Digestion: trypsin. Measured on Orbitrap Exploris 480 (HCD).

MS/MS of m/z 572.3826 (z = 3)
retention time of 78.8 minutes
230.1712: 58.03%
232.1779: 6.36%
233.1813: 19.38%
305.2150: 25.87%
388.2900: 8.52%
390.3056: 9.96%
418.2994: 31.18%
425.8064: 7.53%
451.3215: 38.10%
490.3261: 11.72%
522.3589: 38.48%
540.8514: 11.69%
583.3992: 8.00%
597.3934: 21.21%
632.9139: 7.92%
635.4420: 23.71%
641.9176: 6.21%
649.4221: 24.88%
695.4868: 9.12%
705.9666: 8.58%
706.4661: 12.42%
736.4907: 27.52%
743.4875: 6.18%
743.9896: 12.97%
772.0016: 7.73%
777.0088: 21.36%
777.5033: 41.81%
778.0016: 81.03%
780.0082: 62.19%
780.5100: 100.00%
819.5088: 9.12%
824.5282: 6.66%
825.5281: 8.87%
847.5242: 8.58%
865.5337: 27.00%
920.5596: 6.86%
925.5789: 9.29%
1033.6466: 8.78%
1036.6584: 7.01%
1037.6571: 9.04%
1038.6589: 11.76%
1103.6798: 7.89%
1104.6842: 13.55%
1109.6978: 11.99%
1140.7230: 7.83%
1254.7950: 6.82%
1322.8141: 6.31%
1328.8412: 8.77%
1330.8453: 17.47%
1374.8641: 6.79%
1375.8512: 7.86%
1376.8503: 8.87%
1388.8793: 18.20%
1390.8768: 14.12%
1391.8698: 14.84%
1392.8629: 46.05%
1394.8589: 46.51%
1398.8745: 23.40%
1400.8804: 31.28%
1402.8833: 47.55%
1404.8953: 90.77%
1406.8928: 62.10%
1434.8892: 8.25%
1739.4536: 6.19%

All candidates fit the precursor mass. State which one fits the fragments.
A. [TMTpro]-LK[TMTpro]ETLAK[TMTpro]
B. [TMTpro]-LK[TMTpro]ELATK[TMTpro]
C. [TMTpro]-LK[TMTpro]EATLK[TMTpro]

Choose A, [TMTpro]-LK[TMTpro]ETLAK[TMTpro].

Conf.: 99%
Fragment ions: 305.2150 whole tag | 390.3056 a_1 | 418.2994 b_1 | 425.8064 b_2++ | 451.3215 y_1 | 490.3261 b_3++ | 522.3589 y_2 | 540.8514 b_4++ | 597.3934 b_5++ | 632.9139 b_6++ | 635.4420 y_3 | 649.4221 y_6++ | 736.4907 y_4 | 847.5242 y_5-H2O | 865.5337 y_5